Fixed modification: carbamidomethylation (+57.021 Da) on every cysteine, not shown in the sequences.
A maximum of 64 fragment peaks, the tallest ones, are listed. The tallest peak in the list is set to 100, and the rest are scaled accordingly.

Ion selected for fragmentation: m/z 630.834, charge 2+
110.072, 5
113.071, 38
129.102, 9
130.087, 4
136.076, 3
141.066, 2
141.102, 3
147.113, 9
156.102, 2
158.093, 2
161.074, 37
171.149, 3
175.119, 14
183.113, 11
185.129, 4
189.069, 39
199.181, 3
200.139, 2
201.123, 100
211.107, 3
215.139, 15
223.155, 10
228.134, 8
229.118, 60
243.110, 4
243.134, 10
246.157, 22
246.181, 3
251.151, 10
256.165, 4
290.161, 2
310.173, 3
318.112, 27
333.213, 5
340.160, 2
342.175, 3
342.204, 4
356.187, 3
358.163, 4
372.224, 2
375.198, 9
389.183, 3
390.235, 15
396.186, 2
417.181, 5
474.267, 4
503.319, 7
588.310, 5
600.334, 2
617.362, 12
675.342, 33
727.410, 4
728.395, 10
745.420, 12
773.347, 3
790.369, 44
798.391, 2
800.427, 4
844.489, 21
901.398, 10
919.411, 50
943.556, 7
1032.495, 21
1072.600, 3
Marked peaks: 147.113 = y1 +K | 246.181 = y2 +V | 333.213 = y3 +S | 390.235 = y4 +G | 503.319 = y5 +I | 617.362 = y6 +N | 745.420 = y7 +Q | 844.489 = y8 +V | 943.556 = y9 +V | 1072.600 = y10 +E | 189.069 = b2 +GM | 318.112 = b3 +E | 417.181 = b4 +V | 129.102 = y1-H2O | 130.087 = y1-NH3 | 372.224 = y4-H2O | 600.334 = y6-NH3 | 727.410 = y7-H2O | 728.395 = y7-NH3 | 161.074 = a2 | 389.183 = a4 | 342.175 = int. VQN
Call: GMEVVQNIGSVK [99%]
Modifications: none
Formula: C53H93N15O18S
Calculated mass: 1259.6544 Da
Backbone bonds with an ion: 10 of 11
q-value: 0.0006
Order not shown by the fragments: G1-M2

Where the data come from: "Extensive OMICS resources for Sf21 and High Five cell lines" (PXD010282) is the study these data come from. Species listed for the study: Spodoptera frugiperda and Trichoplusia ni. Conditions of this sample: strain: Sf21; material: cells; extract: tryptic peptides, high pH reversed-phase prefractionated; method: MaxQuant Andromeda peak list, HCD FTMS. Proteolytic enzyme: trypsin. These are deconvoluted peaks, so an ion of higher charge, the precursor included, can appear at its 1+ m/z.